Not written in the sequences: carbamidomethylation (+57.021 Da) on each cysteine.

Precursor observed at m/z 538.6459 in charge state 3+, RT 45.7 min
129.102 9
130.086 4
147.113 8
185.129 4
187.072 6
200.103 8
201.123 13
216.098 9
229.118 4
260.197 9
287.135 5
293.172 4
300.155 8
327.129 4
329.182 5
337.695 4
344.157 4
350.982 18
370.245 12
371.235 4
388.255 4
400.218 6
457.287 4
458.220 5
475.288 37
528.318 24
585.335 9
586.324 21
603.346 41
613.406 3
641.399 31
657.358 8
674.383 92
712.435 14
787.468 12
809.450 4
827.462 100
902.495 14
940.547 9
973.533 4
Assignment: KIQSALADIAQSQLK (near certain)
Mods: none
Monoisotopic mass: 1612.9148 Da
Error: +0.6 ppm
Protein: Mediator of RNA polymerase II transcription subunit 21 (MED21, Q13503)
Location: 117-131
Protein's organism: Homo sapiens
Order not shown by the fragments: K1-Q3, S4-A5
What each peak is: {"b8+": 827.462, "y6+": 674.383, "y5+": 603.346, "y4+": 475.288, "b6+": 641.399, "b5+": 528.318, "y5-NH3+": 586.324, "y8+": 902.495, "b7+": 712.435, "internal-DI-CO": 201.123, "y7+": 787.468, "b3+": 370.245, "y5-H2O+": 585.335, "y2+": 260.197, "b9+": 940.547, "y1-H2O+": 129.102, "internal-QS": 216.098, "y1+": 147.113, "internal-LAD": 300.155, "internal-AQ": 200.103, "y6-NH3+": 657.358, "internal-AD": 187.072, "internal-IQSA": 400.218, "y6-NH3++": 329.182, "internal-QSA": 287.135, "y9+": 973.533, "y3+": 388.255, "y1-NH3+": 130.086, "internal-QSQ": 344.157, "internal-AL": 185.129, "internal-DI": 229.118, "y6++": 337.695, "b8-H2O+": 809.450, "y5-H2O++": 293.172, "a6+": 613.406}

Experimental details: The sample derives from Homo sapiens. Note that fragmentation was by HCD.